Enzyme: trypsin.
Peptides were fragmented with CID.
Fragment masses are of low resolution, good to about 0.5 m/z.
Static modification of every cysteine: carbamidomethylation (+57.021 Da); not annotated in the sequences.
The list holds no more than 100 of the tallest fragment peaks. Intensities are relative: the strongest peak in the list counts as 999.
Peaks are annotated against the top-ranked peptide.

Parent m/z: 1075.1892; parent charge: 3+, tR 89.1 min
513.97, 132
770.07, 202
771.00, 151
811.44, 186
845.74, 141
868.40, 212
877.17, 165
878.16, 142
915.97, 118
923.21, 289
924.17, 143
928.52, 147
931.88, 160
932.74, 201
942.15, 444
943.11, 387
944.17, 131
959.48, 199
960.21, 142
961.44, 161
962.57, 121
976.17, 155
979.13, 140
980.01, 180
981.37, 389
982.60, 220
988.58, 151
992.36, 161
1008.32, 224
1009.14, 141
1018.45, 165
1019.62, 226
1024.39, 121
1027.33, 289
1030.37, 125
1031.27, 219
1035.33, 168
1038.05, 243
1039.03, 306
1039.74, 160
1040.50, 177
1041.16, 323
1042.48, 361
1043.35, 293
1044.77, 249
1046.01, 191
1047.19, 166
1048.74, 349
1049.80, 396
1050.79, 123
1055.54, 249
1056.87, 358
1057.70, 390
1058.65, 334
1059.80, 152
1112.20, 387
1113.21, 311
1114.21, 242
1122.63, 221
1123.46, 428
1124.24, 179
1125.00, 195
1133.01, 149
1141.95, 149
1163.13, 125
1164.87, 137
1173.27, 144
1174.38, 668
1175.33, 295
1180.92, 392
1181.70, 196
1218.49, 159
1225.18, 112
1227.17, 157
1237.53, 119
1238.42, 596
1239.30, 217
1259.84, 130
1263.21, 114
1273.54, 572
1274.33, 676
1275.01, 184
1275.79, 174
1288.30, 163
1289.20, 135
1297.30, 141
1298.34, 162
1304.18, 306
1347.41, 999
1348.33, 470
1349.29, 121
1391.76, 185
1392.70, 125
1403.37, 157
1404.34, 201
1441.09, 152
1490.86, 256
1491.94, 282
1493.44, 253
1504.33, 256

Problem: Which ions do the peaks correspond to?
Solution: 770.07 -> y5, 942.15 -> y7 +GD, 1041.16 -> y8 +V, 1112.20 -> y9 +A, 1225.18 -> y10 +I, 931.88 -> y16++, 981.37 -> y17++ +V, 1123.46 -> y20++ +SPV, 1180.92 -> y21++ +D, 1238.42 -> y22++ +D, 1273.54 -> y23++ +A, 1347.41 -> y24++ +F, 979.13 -> b8, 1163.13 -> b10 +SP, 1056.87 -> b19++, 513.97 -> b4-NH3, 1113.21 -> y9 13C

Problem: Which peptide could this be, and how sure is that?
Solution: QDTWFADDSPVVQNKPVAIAVGDWFFDR
Confidence: confident, 99%

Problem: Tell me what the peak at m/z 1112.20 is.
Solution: Ion: y9. m/z: 1112.20. Corresponds to the last 9 residues (AVGDWFFDR), charge 1+.

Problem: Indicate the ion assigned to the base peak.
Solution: The annotation at m/z 1347.41 is y24++, which stands for the last 24 residues (FADDSPVVQNKPVAIAVGDWFFDR), charge 2+.